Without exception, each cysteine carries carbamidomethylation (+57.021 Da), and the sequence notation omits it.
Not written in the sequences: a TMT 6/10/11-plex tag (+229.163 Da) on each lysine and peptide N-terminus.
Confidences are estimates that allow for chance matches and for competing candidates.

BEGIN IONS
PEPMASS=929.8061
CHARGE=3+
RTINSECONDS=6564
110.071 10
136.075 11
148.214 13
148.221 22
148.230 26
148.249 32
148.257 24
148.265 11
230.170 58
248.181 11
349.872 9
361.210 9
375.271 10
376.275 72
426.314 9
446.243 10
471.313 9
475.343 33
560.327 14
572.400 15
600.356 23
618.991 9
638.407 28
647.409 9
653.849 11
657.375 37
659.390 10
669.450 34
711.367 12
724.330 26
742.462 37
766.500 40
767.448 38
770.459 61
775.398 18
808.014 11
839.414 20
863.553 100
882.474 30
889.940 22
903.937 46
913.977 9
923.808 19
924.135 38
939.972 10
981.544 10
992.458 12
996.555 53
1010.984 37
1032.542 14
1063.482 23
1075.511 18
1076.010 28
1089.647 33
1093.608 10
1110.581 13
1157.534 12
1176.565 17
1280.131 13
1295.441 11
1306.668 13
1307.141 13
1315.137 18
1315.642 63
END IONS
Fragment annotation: 376.28 (y1 +K) | 475.34 (y2 +V) | 638.41 (y3 +Y) | 767.45 (y4 +E) | 882.47 (y5 +D) | 981.54 (y6 +V) | 1110.58 (y7 +E) | 1032.54 (y16(2+)) | 446.24 (b2 +SE) | 724.33 (b4 +YD) | 1306.67 (b9) | 653.85 (b9(2+)) | 839.41 (b13(2+)) | 903.94 (b14(2+) +E) | 1010.98 (b16(2+) +VD) | 1075.51 (b17(2+) +E) | 992.46 (b6-NH3) | 1063.48 (b7-NH3) | 1176.57 (b8-NH3) | 923.81 (p-H2O(3+)) | 924.14 (p-NH3(3+)) | 136.08 (imm Y) | 230.17 (cleaved tag) | 1076.01 (b17(2+) 13C)
Match: SEYDREALLGGQEEVDEYVK (0.99)
PTMs: only the fixed ones
Chemical formula: C116[13C]8H193N27[15N]2O43
Precursor error: -1.8 ppm
Intensity explained: 41%
Bond coverage: 10 of 19
From protein: EF-hand domain-containing protein (RCN2, A0ABI7YAS5)
Species: Felis catus
Neutral mass: 2786.396 Da
Residues the ladder does not order: S1-E2, Y3-D4, R5-L9, G10-E13

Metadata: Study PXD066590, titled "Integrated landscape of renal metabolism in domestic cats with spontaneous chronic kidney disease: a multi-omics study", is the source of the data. The sample material stems from Felis catus. Experimental condition: material: kidney medulla. The sample was digested using trypsin. Spectra were acquired on Orbitrap Fusion Lumos.